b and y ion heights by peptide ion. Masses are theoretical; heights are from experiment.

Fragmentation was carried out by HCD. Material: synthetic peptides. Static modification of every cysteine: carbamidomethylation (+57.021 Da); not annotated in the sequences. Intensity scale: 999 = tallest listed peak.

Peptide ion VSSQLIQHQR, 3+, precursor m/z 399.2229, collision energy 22
175.119 | 20 = y1; 187.108 | 114 = b2; 220.622 | 4 = y3^2+; 274.140 | 1 = b3
284.651 | 6 = y4^2+; 303.178 | 44 = y2; 341.193 | 25 = y5^2+; 397.735 | 74 = y6^2+
402.198 | 4 = b4; 440.236 | 67 = y3; 461.764 | 52 = y7^2+; 505.281 | 562 = y8^2+
515.282 | 8 = b5; 548.797 | 999 = y9^2+; 568.295 | 112 = y4; 628.366 | 1 = b6
681.379 | 66 = y5; 794.463 | 49 = y6

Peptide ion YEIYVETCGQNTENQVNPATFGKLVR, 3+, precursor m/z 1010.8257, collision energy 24
175.119 | 66 = y1; 274.187 | 22 = y2; 293.113 | 999 = b2; 387.271 | 36 = y3
406.197 | 529 = b3; 410.756 | 14 = y7^2+; 494.801 | 180 = y9^2+; 515.366 | 6 = y4
551.822 | 129 = y10^2+; 569.261 | 188 = b4; 572.388 | 70 = y5; 601.356 | 27 = y11^2+
665.385 | 15 = y12^2+; 668.329 | 135 = b5; 719.456 | 43 = y6; 722.407 | 42 = y13^2+
786.928 | 24 = y14^2+; 797.372 | 63 = b6; 820.504 | 40 = y7; 837.452 | 46 = y15^2+
891.541 | 11 = y8; 894.474 | 86 = y16^2+; 898.419 | 31 = b7; 958.503 | 38 = y17^2+
987.014 | 262 = y18^2+; 988.594 | 169 = y9; 1067.029 | 253 = y19^2+; 1102.637 | 129 = y10
1115.471 | 9 = b9; 1117.553 | 422 = y20^2+; 1182.074 | 724 = y21^2+; 1201.705 | 36 = y11
1231.608 | 476 = y22^2+; 1243.530 | 13 = b10; 1313.140 | 416 = y23^2+; 1329.764 | 11 = y12
1357.573 | 8 = b11; 1369.682 | 151 = y24^2+; 1443.807 | 17 = y13; 1458.621 | 6 = b12
1572.849 | 7 = y14; 1673.897 | 9 = y15

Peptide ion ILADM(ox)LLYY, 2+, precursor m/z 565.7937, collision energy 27
182.081 | 999 = y1; 227.175 | 84 = b2; 345.145 | 536 = y2; 560.275 | 310 = b5
673.359 | 619 = b6; 786.443 | 343 = b7; 949.506 | 155 = b8

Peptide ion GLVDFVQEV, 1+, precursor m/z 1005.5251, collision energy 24
118.086 | 23 = y1; 171.113 | 15 = b2; 270.181 | 33 = b3; 375.187 | 414 = y3
385.208 | 95 = b4; 474.256 | 195 = y4; 532.277 | 654 = b5; 621.324 | 92 = y5
631.345 | 999 = b6; 736.351 | 101 = y6; 759.404 | 530 = b7; 835.420 | 63 = y7
888.446 | 949 = b8

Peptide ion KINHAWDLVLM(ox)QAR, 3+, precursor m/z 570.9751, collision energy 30
175.119 | 103 = y1; 242.186 | 6 = b2; 246.156 | 34 = y2; 247.148 | 15 = b4^2+
261.129 | 29 = y4^2+; 282.666 | 13 = b5^2+; 317.671 | 132 = y5^2+; 367.205 | 45 = y6^2+
374.215 | 116 = y3; 375.706 | 63 = b6^2+; 423.747 | 9 = y7^2+; 433.219 | 388 = b7^2+
489.761 | 426 = b8^2+; 493.288 | 55 = b4; 521.250 | 315 = y4; 539.296 | 162 = b9^2+
564.325 | 126 = b5; 634.334 | 999 = y5; 678.348 | 12 = y11^2+; 733.403 | 220 = y6
750.405 | 26 = b6; 846.487 | 67 = y7; 865.432 | 131 = b7; 961.514 | 92 = y8
978.516 | 159 = b8; 1077.584 | 69 = b9; 1218.630 | 8 = y10

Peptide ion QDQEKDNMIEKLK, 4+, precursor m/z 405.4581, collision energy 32
147.113 | 462 = y1; 194.650 | 9 = y3^2+; 244.093 | 176 = b2; 260.197 | 520 = y2
315.713 | 74 = y5^2+; 381.233 | 48 = y6^2+; 388.292 | 310 = y3; 429.683 | 41 = b7^2+
438.255 | 17 = y7^2+; 495.768 | 33 = y8^2+; 517.334 | 999 = y4; 559.816 | 29 = y9^2+
630.419 | 450 = y5; 744.316 | 24 = b6; 761.459 | 54 = y6; 858.359 | 27 = b7
875.502 | 18 = y7; 990.529 | 35 = y8

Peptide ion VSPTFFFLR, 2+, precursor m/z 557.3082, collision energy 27
175.119 | 20 = y1; 187.108 | 103 = b2; 288.203 | 5 = y2; 365.208 | 5 = y5^2+
385.208 | 8 = b4; 415.732 | 4 = y6^2+; 435.271 | 29 = y3; 464.258 | 999 = y7^2+
507.774 | 20 = y8^2+; 532.277 | 7 = b5; 582.340 | 93 = y4; 729.408 | 189 = y5
830.456 | 107 = y6; 927.509 | 242 = y7; 1014.541 | 39 = y8

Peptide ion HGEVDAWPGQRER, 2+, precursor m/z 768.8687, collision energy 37
175.119 | 469 = y1; 195.088 | 949 = b2; 304.162 | 90 = y2; 324.130 | 590 = b3
423.199 | 322 = b4; 500.260 | 999 = y8^2+; 538.226 | 953 = b5; 607.307 | 407 = y10^2+
609.263 | 360 = b6; 645.343 | 116 = y5; 700.339 | 534 = y12^2+; 742.395 | 594 = y6
795.342 | 412 = b7; 999.512 | 879 = y8; 1114.539 | 122 = y9